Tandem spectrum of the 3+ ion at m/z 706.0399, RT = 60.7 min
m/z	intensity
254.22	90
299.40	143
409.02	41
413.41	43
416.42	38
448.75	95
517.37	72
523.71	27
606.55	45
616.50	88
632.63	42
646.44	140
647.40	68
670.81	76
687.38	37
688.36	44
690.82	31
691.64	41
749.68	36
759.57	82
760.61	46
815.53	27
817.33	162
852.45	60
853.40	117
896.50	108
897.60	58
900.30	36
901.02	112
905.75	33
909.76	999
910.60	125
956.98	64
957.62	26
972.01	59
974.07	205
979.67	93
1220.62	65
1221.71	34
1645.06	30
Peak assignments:
y_3: 416.42
y_4: 517.37
y_5: 646.44
y_6: 759.57
y_7: 896.50
y_7²⁺: 448.75
y_10²⁺: 606.55
y_13²⁺: 817.33
y_14²⁺: 852.45
y_15²⁺: 909.76
b_2: 299.40
b_3: 413.41
b_5: 647.40
b_10: 1220.62
y_6 isotope: 760.61
y_7 isotope: 897.60
b_10 isotope: 1221.71
Top hit: [Carbamidomethyl]-IKNAYEESLDHLETLKR (confidence 0.45); else IK[Carbamidomethyl]NAYEESLDHLETLKR (confidence 0.30)

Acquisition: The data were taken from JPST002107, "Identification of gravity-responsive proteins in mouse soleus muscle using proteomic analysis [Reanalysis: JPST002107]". This sample is of Mus musculus origin. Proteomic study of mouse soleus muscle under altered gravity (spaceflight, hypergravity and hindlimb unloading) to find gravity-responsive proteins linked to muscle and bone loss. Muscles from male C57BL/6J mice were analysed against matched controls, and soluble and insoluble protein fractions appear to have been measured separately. Protease for the digest: trypsin. The peptide ions were fragmented by CID; the mass spectrometer was LTQ Orbitrap Elite. The fragment scans are low resolution (about ±0.5 m/z).